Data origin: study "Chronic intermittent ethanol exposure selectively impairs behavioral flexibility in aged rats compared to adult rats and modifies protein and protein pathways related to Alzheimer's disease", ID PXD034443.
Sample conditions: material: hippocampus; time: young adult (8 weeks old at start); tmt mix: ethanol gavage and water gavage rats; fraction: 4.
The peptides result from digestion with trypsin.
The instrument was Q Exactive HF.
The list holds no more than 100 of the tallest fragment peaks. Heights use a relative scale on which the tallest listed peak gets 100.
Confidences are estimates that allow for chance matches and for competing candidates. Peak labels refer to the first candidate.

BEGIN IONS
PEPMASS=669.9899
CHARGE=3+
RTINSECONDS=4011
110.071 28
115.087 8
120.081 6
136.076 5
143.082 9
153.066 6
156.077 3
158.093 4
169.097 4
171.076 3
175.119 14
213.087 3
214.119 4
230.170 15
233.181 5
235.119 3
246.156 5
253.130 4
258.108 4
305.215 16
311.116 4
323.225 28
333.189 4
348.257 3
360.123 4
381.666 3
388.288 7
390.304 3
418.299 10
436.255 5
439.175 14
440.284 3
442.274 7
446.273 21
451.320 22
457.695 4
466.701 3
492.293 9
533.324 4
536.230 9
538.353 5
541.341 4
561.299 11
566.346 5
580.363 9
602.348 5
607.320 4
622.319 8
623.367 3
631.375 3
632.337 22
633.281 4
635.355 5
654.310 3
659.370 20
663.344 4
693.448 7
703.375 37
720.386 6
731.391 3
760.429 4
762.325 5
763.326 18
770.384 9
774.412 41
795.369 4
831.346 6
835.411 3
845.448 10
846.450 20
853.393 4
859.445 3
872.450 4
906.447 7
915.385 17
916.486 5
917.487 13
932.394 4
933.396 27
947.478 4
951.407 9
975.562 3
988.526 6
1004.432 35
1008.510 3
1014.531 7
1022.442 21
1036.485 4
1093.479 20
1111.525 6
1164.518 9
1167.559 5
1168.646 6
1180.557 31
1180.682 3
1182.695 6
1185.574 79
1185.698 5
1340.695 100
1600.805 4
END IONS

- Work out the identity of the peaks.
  [(175.119, "y1"), (246.156, "y2"), (333.189, "y3"), (446.273, "y4"), (561.299, "y5"), (632.337, "y6"), (703.375, "y7"), (774.412, "y8"), (845.448, "y9"), (916.486, "y10"), (311.116, "b2"), (439.175, "b3"), (536.230, "b4"), (633.281, "b5"), (762.325, "b6"), (381.666, "b6^2"), (158.093, "y1-NH3"), (831.346, "b7-H2O"), (932.394, "b8-H2O"), (466.701, "b8-H2O^2"), (214.119, "internal AAA"), (258.108, "internal AAD"), (110.071, "immonium H")]

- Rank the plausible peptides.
  [Acetyl]-MHQPPESTAAAAAAADISAR [99%]